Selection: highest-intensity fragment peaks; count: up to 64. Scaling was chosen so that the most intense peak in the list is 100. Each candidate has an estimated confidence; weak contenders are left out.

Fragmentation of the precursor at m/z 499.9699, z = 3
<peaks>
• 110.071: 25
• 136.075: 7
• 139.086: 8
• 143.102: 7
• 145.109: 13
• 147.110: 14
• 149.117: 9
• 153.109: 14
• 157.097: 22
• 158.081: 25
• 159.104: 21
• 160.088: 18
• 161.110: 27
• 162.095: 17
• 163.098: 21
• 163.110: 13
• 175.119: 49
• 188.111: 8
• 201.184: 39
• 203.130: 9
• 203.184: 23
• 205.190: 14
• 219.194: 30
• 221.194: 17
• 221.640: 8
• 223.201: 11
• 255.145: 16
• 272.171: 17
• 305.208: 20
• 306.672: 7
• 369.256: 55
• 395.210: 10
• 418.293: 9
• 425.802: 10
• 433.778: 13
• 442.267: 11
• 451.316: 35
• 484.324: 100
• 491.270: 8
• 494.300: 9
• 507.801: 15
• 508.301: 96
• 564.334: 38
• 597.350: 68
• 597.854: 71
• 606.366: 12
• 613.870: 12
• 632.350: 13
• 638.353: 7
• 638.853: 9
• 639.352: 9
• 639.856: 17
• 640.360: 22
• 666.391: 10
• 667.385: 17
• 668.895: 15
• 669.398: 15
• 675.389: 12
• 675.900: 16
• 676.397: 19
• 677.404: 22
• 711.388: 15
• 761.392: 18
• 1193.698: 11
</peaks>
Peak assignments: 175.119 (y1 +R); 272.171 (y2 +P); 632.350 (y5 +FNV); 761.392 (y6 +E); 369.256 (b1^2 +(+304.21)-K(+304.21)); 433.778 (b2^2 +E); 564.334 (b4^2 +FN); 613.870 (b5^2 +V); 255.145 (y2-17); 494.300 (precursor-17^3)
Sequence: (+304.21)-K(+304.21)EFNVPR (firm)
Mods: an iTRAQ 8-plex tag on the N-terminus and an iTRAQ 8-plex tag on K1
Monoisotopic mass: 1496.8925 Da
Error: -3.1 ppm
Cleavages seen: 5 of 6
From protein: thioredoxin-dependent peroxiredoxin (PTTT1_LOCUS19093, A0A8J9S3Y2)
Species: Phaeodactylum tricornutum
Order not shown by the fragments: F3-N4

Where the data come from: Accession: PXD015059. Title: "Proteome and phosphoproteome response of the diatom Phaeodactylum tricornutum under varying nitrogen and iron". Derived from Phaeodactylum tricornutum. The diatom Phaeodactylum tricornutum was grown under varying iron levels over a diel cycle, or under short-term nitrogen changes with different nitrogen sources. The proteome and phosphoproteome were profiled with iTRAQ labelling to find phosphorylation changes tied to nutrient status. Conditions of this sample: material: cells. The digestion used trypsin. Mass spectrometer: LTQ Orbitrap Velos.